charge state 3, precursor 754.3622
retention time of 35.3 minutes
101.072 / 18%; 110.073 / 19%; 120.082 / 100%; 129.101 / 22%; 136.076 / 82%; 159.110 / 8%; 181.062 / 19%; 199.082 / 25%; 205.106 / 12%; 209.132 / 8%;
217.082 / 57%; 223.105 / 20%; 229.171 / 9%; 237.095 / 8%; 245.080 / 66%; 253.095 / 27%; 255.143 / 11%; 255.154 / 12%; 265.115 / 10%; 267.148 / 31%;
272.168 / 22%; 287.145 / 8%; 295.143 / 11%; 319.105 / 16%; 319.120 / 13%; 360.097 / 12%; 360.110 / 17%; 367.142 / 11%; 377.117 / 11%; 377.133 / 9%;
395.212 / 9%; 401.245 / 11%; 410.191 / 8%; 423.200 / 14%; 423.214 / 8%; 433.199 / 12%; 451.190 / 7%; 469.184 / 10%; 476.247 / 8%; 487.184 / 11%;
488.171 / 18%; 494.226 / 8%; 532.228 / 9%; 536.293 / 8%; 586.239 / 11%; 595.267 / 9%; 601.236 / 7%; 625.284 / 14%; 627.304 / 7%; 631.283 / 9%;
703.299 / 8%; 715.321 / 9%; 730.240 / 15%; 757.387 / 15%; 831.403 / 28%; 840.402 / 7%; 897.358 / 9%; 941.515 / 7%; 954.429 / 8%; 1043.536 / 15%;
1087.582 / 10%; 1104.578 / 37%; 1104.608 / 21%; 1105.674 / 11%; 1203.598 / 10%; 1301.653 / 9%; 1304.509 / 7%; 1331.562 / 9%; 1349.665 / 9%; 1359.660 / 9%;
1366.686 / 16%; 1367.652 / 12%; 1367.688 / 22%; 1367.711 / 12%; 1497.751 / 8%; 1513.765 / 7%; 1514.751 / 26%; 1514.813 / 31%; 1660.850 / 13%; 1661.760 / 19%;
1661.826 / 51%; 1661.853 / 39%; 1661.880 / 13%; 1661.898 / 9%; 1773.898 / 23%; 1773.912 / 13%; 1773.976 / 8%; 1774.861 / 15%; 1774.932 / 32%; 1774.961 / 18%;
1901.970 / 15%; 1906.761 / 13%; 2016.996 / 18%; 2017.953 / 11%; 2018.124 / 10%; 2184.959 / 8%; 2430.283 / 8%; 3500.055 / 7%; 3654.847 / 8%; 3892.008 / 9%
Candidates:
1. DEDQLFFFDFSQNTRVPR: confident
Formula: C102H145N27O32; Precursor mass error: +4.4 ppm; Intensity explained: 31%; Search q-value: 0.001; Protein's organism: Homo sapiens; Measured neutral mass: 2260.065 Da
Ion assignments: 101.072 (imm(Q)), 120.082 (imm(F)), 217.082 (a2), 245.080 (b2), 255.143 (y2-17), 272.168 (y2), 360.110 (b3), 488.171 (b4), 536.293 (int. QLFF), 601.236 (b5), 757.387 (y12(2+)), 1087.582 (y9-17), 1104.578 (y9), 1304.509 (b10), 1349.665 (y11-17), 1366.686 (y11), 1367.688 (y11 M+1), 1367.711 (y11 M+1), 1513.765 (y12), 1660.850 (y13), 1773.912 (y14), 1901.970 (y15), 2016.996 (y16)

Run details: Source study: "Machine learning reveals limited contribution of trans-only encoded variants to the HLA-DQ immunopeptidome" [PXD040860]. Source species: Homo sapiens. Sample conditions: run type: fraction series; strain: IHW09004; material: HLA-homozygous B lymphoblastoid cells; medium: RPMI with 15% fetal bovine serum and sodium pyruvate; extract: HLA-DQ-bound peptides (SPVL3 antibody affinity eluate); fraction: RP-HPLC fraction 25. Note that the peptides were measured with no protease digestion. Instrument: TripleTOF 5600.